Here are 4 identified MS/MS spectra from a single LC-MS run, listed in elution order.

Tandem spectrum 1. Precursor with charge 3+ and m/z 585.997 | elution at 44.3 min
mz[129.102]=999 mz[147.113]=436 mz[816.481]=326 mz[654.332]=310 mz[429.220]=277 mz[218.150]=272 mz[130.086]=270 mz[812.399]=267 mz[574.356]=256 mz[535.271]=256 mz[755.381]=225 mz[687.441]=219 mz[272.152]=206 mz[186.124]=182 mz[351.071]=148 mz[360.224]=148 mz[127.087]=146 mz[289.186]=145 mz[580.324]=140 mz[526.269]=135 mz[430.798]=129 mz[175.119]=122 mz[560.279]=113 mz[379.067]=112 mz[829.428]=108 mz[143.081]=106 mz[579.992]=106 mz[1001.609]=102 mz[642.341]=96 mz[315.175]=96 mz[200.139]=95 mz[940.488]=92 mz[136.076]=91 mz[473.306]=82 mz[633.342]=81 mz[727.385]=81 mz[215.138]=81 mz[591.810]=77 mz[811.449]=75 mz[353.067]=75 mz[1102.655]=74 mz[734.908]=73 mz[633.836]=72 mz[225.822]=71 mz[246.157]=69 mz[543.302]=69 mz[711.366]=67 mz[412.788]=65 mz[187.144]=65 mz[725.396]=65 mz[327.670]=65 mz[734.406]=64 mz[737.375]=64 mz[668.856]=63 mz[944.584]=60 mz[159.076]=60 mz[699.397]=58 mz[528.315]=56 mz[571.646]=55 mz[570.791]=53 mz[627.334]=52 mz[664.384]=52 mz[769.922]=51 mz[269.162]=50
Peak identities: 147.11 = y1 +K, 218.15 = y2 +A, 289.19 = y3 +A, 360.22 = y4 +A, 473.31 = y5 +I, 574.36 = y6 +T, 687.44 = y7 +I, 816.48 = y8 +E, 944.58 = y9 +K, 1001.61 = y10 +G, 1102.66 = y11 +T, 664.38 = y13^2 +PQ, 159.08 = b2 +TG, 315.18 = b3 +R, 429.22 = b4 +N, 526.27 = b5 +P, 654.33 = b6 +Q, 327.67 = b6^2, 755.38 = b7 +T, 812.40 = b8 +G, 940.49 = b9 +K, 535.27 = b10^2 +E, 591.81 = b11^2 +I, 642.34 = b12^2 +T, 734.41 = b14^2 +IA, 769.92 = b15^2 +A, 129.10 = y1-H2O, 130.09 = y1-NH3, 200.14 = y2-H2O, 737.38 = b7-H2O, 633.34 = b12-H2O^2, 633.84 = b12-NH3^2, 725.40 = b14-H2O^2, 727.39 = a7, 579.99 = precursor-H2O^3, 580.32 = precursor-NH3^3, 143.08 = internal AA, 186.12 = internal GK, 187.14 = internal IT-CO, 215.14 = internal IT, 734.91 = b14^2 iso1
Putative peptide: TGRNPQTGKEITIAAAK
Confidence in the match: near certain
Close rivals: none found
Theoretical neutral mass: 1754.9639 Da
Neutral mass: 1754.969 Da

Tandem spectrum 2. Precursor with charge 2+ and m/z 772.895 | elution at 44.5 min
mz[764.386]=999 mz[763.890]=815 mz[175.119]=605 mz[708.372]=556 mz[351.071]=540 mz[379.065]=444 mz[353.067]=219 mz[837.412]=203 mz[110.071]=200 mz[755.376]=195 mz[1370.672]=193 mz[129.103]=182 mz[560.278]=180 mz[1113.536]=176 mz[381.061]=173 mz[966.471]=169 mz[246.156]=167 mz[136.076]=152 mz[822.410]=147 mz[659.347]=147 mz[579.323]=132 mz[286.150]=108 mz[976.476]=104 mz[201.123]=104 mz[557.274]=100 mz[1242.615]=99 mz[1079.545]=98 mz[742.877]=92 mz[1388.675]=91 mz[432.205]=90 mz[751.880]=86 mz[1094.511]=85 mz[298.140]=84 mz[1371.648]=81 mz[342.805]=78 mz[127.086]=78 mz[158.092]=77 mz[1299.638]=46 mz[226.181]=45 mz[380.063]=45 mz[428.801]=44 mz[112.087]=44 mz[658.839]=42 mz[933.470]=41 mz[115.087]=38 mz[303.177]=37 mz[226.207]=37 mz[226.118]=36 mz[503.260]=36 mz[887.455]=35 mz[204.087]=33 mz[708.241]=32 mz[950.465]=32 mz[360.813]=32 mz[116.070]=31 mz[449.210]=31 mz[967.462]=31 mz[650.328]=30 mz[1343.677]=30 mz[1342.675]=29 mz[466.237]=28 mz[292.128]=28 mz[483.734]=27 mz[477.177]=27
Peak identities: 175.12 = y1 +R, 303.18 = y2 +Q, 466.24 = y3 +Y, 579.32 = y4 +I, 658.84 = y10^2, 708.37 = b6, 837.41 = b7 +E, 966.47 = b8 +E, 483.73 = b8^2, 1079.55 = b9 +I, 1242.62 = b10 +Y, 1370.67 = b11 +Q, 158.09 = y1-NH3, 286.15 = y2-NH3, 449.21 = y3-NH3, 976.48 = y7-NH3, 1113.54 = y8-NH3, 557.27 = y8-NH3^2, 1299.64 = y10-NH3, 650.33 = y10-NH3^2, 298.14 = b3-H2O, 201.12 = a2, 1342.68 = a11, 763.89 = precursor-H2O^2, 764.39 = precursor-NH3^2, 292.13 = internal YQ, 110.07 = imm(H), 112.09 = imm(R-NH3), 136.08 = imm(Y), 1343.68 = a11 iso1
Putative peptide: EVSVHREEIYQR
Confidence in the match: near certain
Close rivals: none found
Theoretical neutral mass: 1543.7743 Da
Neutral mass: 1543.775 Da

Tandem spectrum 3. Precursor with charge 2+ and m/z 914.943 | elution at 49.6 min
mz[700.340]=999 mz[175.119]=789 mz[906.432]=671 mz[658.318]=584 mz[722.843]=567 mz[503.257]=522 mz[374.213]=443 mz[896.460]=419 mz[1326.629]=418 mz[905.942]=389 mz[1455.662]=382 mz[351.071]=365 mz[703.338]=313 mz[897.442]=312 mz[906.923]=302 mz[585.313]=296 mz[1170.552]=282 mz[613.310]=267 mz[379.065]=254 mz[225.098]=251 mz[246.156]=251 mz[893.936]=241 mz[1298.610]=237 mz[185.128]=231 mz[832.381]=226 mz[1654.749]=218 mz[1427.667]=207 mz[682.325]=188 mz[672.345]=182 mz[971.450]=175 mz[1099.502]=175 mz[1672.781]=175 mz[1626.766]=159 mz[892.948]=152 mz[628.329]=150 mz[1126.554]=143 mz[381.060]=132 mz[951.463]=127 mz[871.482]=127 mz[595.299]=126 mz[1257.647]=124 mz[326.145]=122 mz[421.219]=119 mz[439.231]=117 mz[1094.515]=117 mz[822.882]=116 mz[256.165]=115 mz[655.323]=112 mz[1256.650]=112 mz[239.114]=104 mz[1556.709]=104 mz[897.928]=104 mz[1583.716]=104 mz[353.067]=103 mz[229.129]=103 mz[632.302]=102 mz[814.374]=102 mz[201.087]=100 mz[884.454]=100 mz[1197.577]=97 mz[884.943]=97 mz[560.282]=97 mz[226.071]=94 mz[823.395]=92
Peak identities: 175.12 = y1 +R, 246.16 = y2 +A, 374.21 = y3 +Q, 503.26 = y4 +E, 632.30 = y5 +E, 703.34 = y6 +A, 832.38 = y7 +E, 658.32 = y11^2, 722.84 = y12^2 +E, 822.88 = y14^2 +AE, 185.13 = b2 +LA, 256.17 = b3 +A, 1126.55 = b10, 1197.58 = b11 +A, 1326.63 = b12 +E, 1455.66 = b13 +E, 1583.72 = b14 +Q, 1654.75 = b15 +A, 229.13 = y2-NH3, 814.37 = y7-H2O, 971.45 = y8-NH3, 1099.50 = y9-NH3, 1170.55 = y10-NH3, 1298.61 = y11-NH3, 1427.67 = y12-NH3, 1556.71 = y13-NH3, 1626.77 = y14-H2O, 823.40 = b8-H2O, 905.94 = precursor-H2O^2, 906.43 = precursor-NH3^2, 201.09 = internal AE
Putative peptide: LAAEEQAQREAEEQAR
Confidence in the match: near certain
Close rivals: none found
Theoretical neutral mass: 1827.8711 Da
Neutral mass: 1827.871 Da

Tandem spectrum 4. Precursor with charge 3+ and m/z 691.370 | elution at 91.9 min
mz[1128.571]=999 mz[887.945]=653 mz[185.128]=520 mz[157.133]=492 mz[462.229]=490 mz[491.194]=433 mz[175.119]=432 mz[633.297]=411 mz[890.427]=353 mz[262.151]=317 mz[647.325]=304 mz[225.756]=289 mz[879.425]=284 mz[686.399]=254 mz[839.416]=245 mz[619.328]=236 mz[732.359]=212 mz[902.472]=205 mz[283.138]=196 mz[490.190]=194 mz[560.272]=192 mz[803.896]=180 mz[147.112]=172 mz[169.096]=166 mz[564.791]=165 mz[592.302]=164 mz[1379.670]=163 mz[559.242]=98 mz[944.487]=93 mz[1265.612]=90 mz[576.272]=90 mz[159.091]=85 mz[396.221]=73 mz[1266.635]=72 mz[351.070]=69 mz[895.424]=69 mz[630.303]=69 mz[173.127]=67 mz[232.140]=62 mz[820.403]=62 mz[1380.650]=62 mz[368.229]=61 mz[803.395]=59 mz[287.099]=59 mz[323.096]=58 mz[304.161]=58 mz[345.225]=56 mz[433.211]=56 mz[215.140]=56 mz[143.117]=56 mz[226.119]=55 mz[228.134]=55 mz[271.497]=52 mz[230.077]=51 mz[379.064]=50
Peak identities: 175.12 = y1 +R, 232.14 = y2 +G, 345.23 = y3 +I, 686.40 = y6 +PMI, 902.47 = y8 +SE, 1128.57 = y10 +PE, 564.79 = y10^2, 1265.61 = y11 +H, 1379.67 = y12 +N, 803.90 = y14^2 +NI, 839.42 = y15^2 +A, 887.95 = y16^2 +P, 592.30 = y16^3, 944.49 = y17^2 +I, 185.13 = b2 +AI, 879.43 = y16-NH3^2, 157.13 = a2, 169.10 = internal PA, 228.13 = internal NI, 283.14 = internal PAN, 396.22 = internal IPAN, 647.33 = internal PANINH
Putative peptide: AIIPANINHPESEPMIIGR
Confidence in the match: near certain
Close rivals: none found
Theoretical neutral mass: 2071.0884 Da
Neutral mass: 2071.088 Da

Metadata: Proteolysis was carried out with trypsin. Acquired on Q Exactive HF with HCD.